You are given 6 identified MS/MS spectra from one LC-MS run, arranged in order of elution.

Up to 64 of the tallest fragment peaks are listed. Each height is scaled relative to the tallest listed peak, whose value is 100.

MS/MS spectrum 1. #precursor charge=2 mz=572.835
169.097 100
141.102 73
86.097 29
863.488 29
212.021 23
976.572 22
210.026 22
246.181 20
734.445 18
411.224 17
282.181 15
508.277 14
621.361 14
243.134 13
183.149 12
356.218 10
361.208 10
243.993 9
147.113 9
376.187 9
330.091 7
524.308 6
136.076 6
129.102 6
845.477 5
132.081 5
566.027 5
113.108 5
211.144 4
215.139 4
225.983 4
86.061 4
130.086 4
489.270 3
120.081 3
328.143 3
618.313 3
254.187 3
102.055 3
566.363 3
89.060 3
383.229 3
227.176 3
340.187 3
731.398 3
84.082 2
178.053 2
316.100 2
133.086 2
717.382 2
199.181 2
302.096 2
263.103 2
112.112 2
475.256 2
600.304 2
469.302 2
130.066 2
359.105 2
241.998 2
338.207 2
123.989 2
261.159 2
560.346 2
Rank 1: (+26)-AAIELLFDVK, 0.85
Matched intensity: 76%
Assignments:
169.097 100 "b2"
141.102 73 "a2"
86.097 29 "imm L/I"
863.488 29 "y7"
212.021 23 "?"
976.572 22 "y8"
210.026 22 "?"
246.181 20 "y2"
734.445 18 "y6"
411.224 17 "b4"
282.181 15 "b3"
508.277 14 "y4"
621.361 14 "y5"
243.134 13 "internal-IE"
183.149 12 "?"
356.218 10 "internal-IEL"
361.208 10 "y3"
243.993 9 "?"
147.113 9 "y1"
376.187 9 "internal-LFD"
330.091 7 "?"
524.308 6 "b5"
136.076 6 "?"
129.102 6 "y1-H2O"
845.477 5 "y7-H2O"
132.081 5 "?"
566.027 5 "?"
113.108 5 "?"
211.144 4 "?"
215.139 4 "internal-IE-CO"
225.983 4 "?"
86.061 4 "?"
130.086 4 "y1-NH3"
489.270 3 "internal-LLFD"
120.081 3 "imm F"
328.143 3 "?"
618.313 3 "?"
254.187 3 "a3"
102.055 3 "imm E"
566.363 3 "?"
89.060 3 "?"
383.229 3 "a4"
227.176 3 "internal-LL"
340.187 3 "?"
731.398 3 "?"
84.082 2 "imm K-NH3"
178.053 2 "?"
316.100 2 "?"
133.086 2 "?"
717.382 2 "?"
199.181 2 "internal-LL-CO"
302.096 2 "?"
263.103 2 "internal-FD"
112.112 2 "?"
475.256 2 "internal-LFDV"
600.304 2 "?"
469.302 2 "internal-IELL"
130.066 2 "?"
359.105 2 "?"
241.998 2 "?"
338.207 2 "internal-IEL-H2O"
123.989 2 "?"
261.159 2 "internal-LF"
560.346 2 "?"

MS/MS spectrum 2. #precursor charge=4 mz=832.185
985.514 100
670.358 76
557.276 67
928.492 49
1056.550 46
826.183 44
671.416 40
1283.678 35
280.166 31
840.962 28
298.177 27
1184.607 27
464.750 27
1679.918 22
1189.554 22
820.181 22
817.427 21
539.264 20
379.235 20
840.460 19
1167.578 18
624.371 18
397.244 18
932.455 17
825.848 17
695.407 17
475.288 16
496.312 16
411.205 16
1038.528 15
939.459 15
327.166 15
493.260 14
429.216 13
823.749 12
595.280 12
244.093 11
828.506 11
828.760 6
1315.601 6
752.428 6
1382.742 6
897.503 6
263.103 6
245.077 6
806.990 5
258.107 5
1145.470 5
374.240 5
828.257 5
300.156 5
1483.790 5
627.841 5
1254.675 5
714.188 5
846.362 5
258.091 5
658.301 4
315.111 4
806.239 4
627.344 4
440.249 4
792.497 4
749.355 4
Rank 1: (+26)-LGMTQIFDQESGISIPVTVVQAGPC(cam)PVTQVK, 0.85
Matched intensity: 71%
Assignments:
985.514 100 "y9"
670.358 76 "b6"
557.276 67 "b5"
928.492 49 "y8"
1056.550 46 "y10"
826.183 44 "?"
671.416 40 "?"
1283.678 35 "y12"
280.166 31 "internal-SIP-H2O"
840.962 28 "y16++ isotope"
298.177 27 "internal-SIP"
1184.607 27 "y11"
464.750 27 "y8++"
1679.918 22 "y16"
1189.554 22 "b10"
820.181 22 "?"
817.427 21 "b7"
539.264 20 "b5-H2O"
379.235 20 "?"
840.460 19 "y16++"
1167.578 18 "y11-NH3"
624.371 18 "internal-PVTVVQ"
397.244 18 "internal-SIPV"
932.455 17 "b8"
825.848 17 "?"
695.407 17 "?"
475.288 16 "y4"
496.312 16 "internal-PVTVV"
411.205 16 "b4-H2O"
1038.528 15 "?"
939.459 15 "?"
327.166 15 "?"
493.260 14 "y9++"
429.216 13 "b4"
823.749 12 "?"
595.280 12 "?"
244.093 11 "internal-DQ"
828.506 11 "?"
828.760 6 "?"
1315.601 6 "b12-H2O"
752.428 6 "?"
1382.742 6 "y13"
897.503 6 "?"
263.103 6 "internal-FD"
245.077 6 "?"
806.990 5 "?"
258.107 5 "internal-QE"
1145.470 5 "?"
374.240 5 "y3"
828.257 5 "?"
300.156 5 "?"
1483.790 5 "y14"
627.841 5 "?"
1254.675 5 "?"
714.188 5 "?"
846.362 5 "?"
258.091 5 "internal-PC(cam)"
658.301 4 "?"
315.111 4 "internal-GPC(cam)"
806.239 4 "?"
627.344 4 "?"
440.249 4 "?"
792.497 4 "?"
749.355 4 "?"

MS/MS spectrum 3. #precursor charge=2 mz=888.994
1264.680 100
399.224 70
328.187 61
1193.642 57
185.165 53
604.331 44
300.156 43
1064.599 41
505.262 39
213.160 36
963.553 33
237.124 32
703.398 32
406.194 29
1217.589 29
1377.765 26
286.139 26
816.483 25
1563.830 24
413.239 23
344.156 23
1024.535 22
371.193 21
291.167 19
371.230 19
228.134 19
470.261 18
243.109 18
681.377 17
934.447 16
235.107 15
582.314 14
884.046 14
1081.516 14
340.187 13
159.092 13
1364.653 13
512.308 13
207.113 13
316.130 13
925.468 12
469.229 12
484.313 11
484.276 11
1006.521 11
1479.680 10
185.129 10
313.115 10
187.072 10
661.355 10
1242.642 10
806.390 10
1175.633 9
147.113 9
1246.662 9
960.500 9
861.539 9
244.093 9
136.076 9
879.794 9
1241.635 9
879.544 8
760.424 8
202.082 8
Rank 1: IVDALAETFLVVVDSGK as its M+1 isotope, 0.99
Chemical formula: C81H134N18O26 | Matched intensity: 65%
Assignments:
1264.680 100 "y12"
399.224 70 "b4"
328.187 61 "b3"
1193.642 57 "y11"
185.165 53 "a2"
604.331 44 "y6"
300.156 43 "internal-DAL"
1064.599 41 "y10"
505.262 39 "y5"
213.160 36 "b2"
963.553 33 "y9"
237.124 32 "?"
703.398 32 "y7"
406.194 29 "y4"
1217.589 29 "?"
1377.765 26 "y13"
286.139 26 "internal-VDA"
816.483 25 "y8"
1563.830 24 "y15"
413.239 23 "internal-VVVD"
344.156 23 "?"
1024.535 22 "?"
371.193 21 "internal-DALA"
291.167 19 "y3"
371.230 19 "a4"
228.134 19 "?"
470.261 18 "?"
243.109 18 "?"
681.377 17 "?"
934.447 16 "?"
235.107 15 "?"
582.314 14 "?"
884.046 14 "?"
1081.516 14 "?"
340.187 13 "?"
159.092 13 "?"
1364.653 13 "?"
512.308 13 "b5"
207.113 13 "?"
316.130 13 "?"
925.468 12 "?"
469.229 12 "?"
484.313 11 "a5"
484.276 11 "?"
1006.521 11 "?"
1479.680 10 "?"
185.129 10 "internal-AL"
313.115 10 "?"
187.072 10 "internal-DA"
661.355 10 "?"
1242.642 10 "?"
806.390 10 "?"
1175.633 9 "y11-H2O"
147.113 9 "y1"
1246.662 9 "y12-H2O"
960.500 9 "b9"
861.539 9 "?"
244.093 9 "?"
136.076 9 "?"
879.794 9 "?"
1241.635 9 "?"
879.544 8 "?"
760.424 8 "?"
202.082 8 "?"

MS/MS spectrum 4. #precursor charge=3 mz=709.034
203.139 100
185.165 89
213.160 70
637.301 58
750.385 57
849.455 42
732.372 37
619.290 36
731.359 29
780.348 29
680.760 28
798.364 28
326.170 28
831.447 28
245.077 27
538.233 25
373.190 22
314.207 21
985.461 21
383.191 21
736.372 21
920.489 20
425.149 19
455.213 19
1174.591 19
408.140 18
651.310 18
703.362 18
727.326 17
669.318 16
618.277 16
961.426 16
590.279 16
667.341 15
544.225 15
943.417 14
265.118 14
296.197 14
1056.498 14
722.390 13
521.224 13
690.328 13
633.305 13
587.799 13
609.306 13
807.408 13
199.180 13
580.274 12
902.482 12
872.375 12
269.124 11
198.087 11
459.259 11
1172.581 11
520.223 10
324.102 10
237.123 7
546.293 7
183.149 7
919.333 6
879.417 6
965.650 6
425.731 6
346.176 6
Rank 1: IVTYC(cam)LVAGGTGPLDEYLIA, 0.90
Chemical formula: C97H153N21O30S | Matched intensity: 67%
Assignments:
203.139 100 "y2"
185.165 89 "a2"
213.160 70 "b2"
637.301 58 "b5"
750.385 57 "b6"
849.455 42 "b7"
732.372 37 "b6-H2O"
619.290 36 "b5-H2O"
731.359 29 "internal-PLDEYL"
780.348 29 "?"
680.760 28 "?"
798.364 28 "?"
326.170 28 "internal-PLD"
831.447 28 "b7-H2O"
245.077 27 "internal-DE"
538.233 25 "internal-TYC(cam)L"
373.190 22 "internal-C(cam)LV"
314.207 21 "b3"
985.461 21 "?"
383.191 21 "internal-GPLD"
736.372 21 "?"
920.489 20 "b8"
425.149 19 "internal-TYC(cam)"
455.213 19 "internal-PLDE"
1174.591 19 "b12-H2O"
408.140 18 "internal-DEY"
651.310 18 "?"
703.362 18 "parent-NH3+++"
727.326 17 "?"
669.318 16 "?"
618.277 16 "internal-PLDEY"
961.426 16 "?"
590.279 16 "?"
667.341 15 "?"
544.225 15 "?"
943.417 14 "?"
265.118 14 "internal-TY"
296.197 14 "b3-H2O"
1056.498 14 "?"
722.390 13 "a6"
521.224 13 "internal-LDEY"
690.328 13 "?"
633.305 13 "?"
587.799 13 "?"
609.306 13 "a5"
807.408 13 "?"
199.180 13 "?"
580.274 12 "?"
902.482 12 "b8-H2O"
872.375 12 "?"
269.124 11 "?"
198.087 11 "?"
459.259 11 "b4-H2O"
1172.581 11 "?"
520.223 10 "?"
324.102 10 "internal-YC(cam)"
237.123 7 "internal-TY-CO"
546.293 7 "?"
183.149 7 "?"
919.333 6 "?"
879.417 6 "?"
965.650 6 "?"
425.731 6 "?"
346.176 6 "?"

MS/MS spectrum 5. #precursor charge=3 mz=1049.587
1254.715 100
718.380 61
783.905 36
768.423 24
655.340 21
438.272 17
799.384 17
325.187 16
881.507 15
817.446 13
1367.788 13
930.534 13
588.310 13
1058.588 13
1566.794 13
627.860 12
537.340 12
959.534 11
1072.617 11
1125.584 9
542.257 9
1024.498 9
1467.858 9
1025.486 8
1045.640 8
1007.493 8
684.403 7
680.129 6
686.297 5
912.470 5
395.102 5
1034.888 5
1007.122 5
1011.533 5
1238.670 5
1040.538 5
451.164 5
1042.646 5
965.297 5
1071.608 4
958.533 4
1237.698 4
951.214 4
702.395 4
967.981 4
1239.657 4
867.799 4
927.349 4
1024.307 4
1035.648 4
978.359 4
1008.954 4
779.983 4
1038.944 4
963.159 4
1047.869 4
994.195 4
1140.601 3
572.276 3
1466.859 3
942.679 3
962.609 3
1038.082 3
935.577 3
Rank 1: DIGAGQLILN(deam)ELEQALVIPVQLVPMETLK as its M+1 isotope, 0.90
Chemical formula: C142H241N33O44S | Matched intensity: 60%
Assignments:
1254.715 100 "y11"
718.380 61 "y6"
783.905 36 "?"
768.423 24 "b8"
655.340 21 "b7"
438.272 17 "internal-IPVQ"
799.384 17 "?"
325.187 16 "internal-PVQ"
881.507 15 "b9"
817.446 13 "y7"
1367.788 13 "y12"
930.534 13 "y8"
588.310 13 "?"
1058.588 13 "y9"
1566.794 13 "b15"
627.860 12 "y11++"
537.340 12 "internal-PVQLV"
959.534 11 "?"
1072.617 11 "?"
1125.584 9 "b11"
542.257 9 "b6"
1024.498 9 "?"
1467.858 9 "y13 isotope"
1025.486 8 "?"
1045.640 8 "?"
1007.493 8 "?"
684.403 7 "y12++"
680.129 6 "?"
686.297 5 "?"
912.470 5 "?"
395.102 5 "?"
1034.888 5 "?"
1007.122 5 "?"
1011.533 5 "?"
1238.670 5 "b12"
1040.538 5 "?"
451.164 5 "?"
1042.646 5 "?"
965.297 5 "?"
1071.608 4 "?"
958.533 4 "?"
1237.698 4 "y11-NH3"
951.214 4 "?"
702.395 4 "?"
967.981 4 "?"
1239.657 4 "?"
867.799 4 "?"
927.349 4 "?"
1024.307 4 "?"
1035.648 4 "?"
978.359 4 "?"
1008.954 4 "?"
779.983 4 "?"
1038.944 4 "?"
963.159 4 "?"
1047.869 4 "?"
994.195 4 "?"
1140.601 3 "?"
572.276 3 "internal-PMETL"
1466.859 3 "y13"
942.679 3 "?"
962.609 3 "?"
1038.082 3 "?"
935.577 3 "?"

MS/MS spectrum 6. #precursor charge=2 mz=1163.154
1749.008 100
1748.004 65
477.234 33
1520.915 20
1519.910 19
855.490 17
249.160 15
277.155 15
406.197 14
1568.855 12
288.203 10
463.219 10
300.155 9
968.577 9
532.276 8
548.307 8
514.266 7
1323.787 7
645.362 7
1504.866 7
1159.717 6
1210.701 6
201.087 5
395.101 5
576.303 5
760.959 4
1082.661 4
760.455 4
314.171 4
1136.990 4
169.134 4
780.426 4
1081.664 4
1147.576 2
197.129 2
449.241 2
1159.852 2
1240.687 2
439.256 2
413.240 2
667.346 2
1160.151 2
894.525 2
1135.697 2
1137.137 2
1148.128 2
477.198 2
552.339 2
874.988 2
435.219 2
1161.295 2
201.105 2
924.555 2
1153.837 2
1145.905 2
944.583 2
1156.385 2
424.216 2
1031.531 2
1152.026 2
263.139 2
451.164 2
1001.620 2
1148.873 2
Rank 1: YIEAVPMPVLEILPLIEDIR as its M+2 isotope, 0.99
Chemical formula: C109H179N23O30S | Matched intensity: 82%
Assignments:
1749.008 100 "y15 isotope"
1748.004 65 "y15"
477.234 33 "b4"
1520.915 20 "y13 isotope"
1519.910 19 "y13"
855.490 17 "y7"
249.160 15 "a2"
277.155 15 "b2"
406.197 14 "b3"
1568.855 12 "?"
288.203 10 "y2"
463.219 10 "?"
300.155 9 "internal-EAV"
968.577 9 "y8"
532.276 8 "y4"
548.307 8 "a5"
514.266 7 "y4-H2O"
1323.787 7 "y11"
645.362 7 "y5"
1504.866 7 "?"
1159.717 6 "?"
1210.701 6 "y10"
201.087 5 "internal-EA"
395.101 5 "?"
576.303 5 "b5"
760.959 4 "y13++ isotope"
1082.661 4 "y9 isotope"
760.455 4 "y13++"
314.171 4 "internal-IEA"
1136.990 4 "?"
169.134 4 "internal-VP-CO"
780.426 4 "?"
1081.664 4 "y9"
1147.576 2 "?"
197.129 2 "internal-VP"
449.241 2 "a4"
1159.852 2 "?"
1240.687 2 "?"
439.256 2 "internal-PVLE"
413.240 2 "internal-IEAV"
667.346 2 "internal-PMPVLE"
1160.151 2 "?"
894.525 2 "?"
1135.697 2 "?"
1137.137 2 "?"
1148.128 2 "?"
477.198 2 "?"
552.339 2 "internal-PVLEI"
874.988 2 "?"
435.219 2 "?"
1161.295 2 "?"
201.105 2 "?"
924.555 2 "?"
1153.837 2 "?"
1145.905 2 "?"
944.583 2 "?"
1156.385 2 "?"
424.216 2 "?"
1031.531 2 "?"
1152.026 2 "?"
263.139 2 "?"
451.164 2 "?"
1001.620 2 "?"
1148.873 2 "?"

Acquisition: The sample is from Synechocystis sp. PCC 6803 substr. GT-I. The study asks why oscillating transcription under day-night cycles does not translate into oscillating protein levels in cyanobacteria. Synechocystis sp. PCC 6803 was grown in a turbidostat photobioreactor under an artificial sinusoidal day-night light regime and sampled at five diurnal time points in duplicate. The runs are the shotgun proteomics layer of a transcriptome, translatome and proteome comparison. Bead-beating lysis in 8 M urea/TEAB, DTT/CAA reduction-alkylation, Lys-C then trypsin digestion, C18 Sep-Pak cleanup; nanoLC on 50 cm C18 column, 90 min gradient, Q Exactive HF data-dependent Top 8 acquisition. Experimental condition: strain: PCC 6803 substrain GT-I; material: cells; medium: BG-11; setting: turbidostat photobioreactor, artificial day-night light regime, 7% CO2. Enzyme: trypsin. Mass spectrometer Q Exactive HF, fragmentation HCD.